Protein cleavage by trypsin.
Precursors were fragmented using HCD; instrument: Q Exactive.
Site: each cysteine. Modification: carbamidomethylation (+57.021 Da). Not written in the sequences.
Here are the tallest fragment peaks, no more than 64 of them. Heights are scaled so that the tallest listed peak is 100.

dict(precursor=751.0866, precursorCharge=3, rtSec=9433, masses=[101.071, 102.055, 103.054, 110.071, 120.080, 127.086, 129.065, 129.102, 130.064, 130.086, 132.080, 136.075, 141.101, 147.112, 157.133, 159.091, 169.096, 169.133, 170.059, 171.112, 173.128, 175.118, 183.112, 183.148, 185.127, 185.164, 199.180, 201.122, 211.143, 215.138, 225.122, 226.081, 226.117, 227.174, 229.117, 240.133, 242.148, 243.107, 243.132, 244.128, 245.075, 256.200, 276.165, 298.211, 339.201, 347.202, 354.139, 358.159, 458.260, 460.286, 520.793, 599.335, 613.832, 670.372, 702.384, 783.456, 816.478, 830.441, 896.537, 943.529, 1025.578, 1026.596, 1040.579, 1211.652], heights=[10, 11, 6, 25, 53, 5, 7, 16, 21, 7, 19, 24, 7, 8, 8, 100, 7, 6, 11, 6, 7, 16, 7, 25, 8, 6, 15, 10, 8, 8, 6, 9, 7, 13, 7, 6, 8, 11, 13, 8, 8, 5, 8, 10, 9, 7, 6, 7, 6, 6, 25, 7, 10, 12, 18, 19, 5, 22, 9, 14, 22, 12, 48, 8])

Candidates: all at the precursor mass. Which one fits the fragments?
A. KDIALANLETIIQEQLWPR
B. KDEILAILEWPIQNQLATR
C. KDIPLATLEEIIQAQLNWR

B.

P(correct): 0.99
Annotation: {"175.118": "y1", "276.165": "y2", "347.202": "y3", "460.286": "y4", "702.384": "y6", "830.441": "y7", "943.529": "y8", "1040.579": "y9", "520.793": "y9(2+)", "613.832": "y10(2+)", "244.128": "b2", "599.335": "b5", "670.372": "b6", "783.456": "b7", "896.537": "b8", "1025.578": "b9", "1211.652": "b10", "226.117": "b2-H2O", "157.133": "int(LA-CO)", "183.148": "int(PI-CO)", "185.127": "int(LA)", "199.180": "int(IL-CO)", "211.143": "int(PI)", "215.138": "int(EI-CO)", "225.122": "int(EI-H2O)", "227.174": "int(IL)", "242.148": "int(IQ)", "243.107": "int(QN)", "243.132": "int(EI)", "245.075": "int(DE)", "298.211": "int(ILA)", "339.201": "int(PIQ)", "358.159": "int(DEI)", "101.071": "Imm-Q", "102.055": "Imm-E", "159.091": "Imm-W"}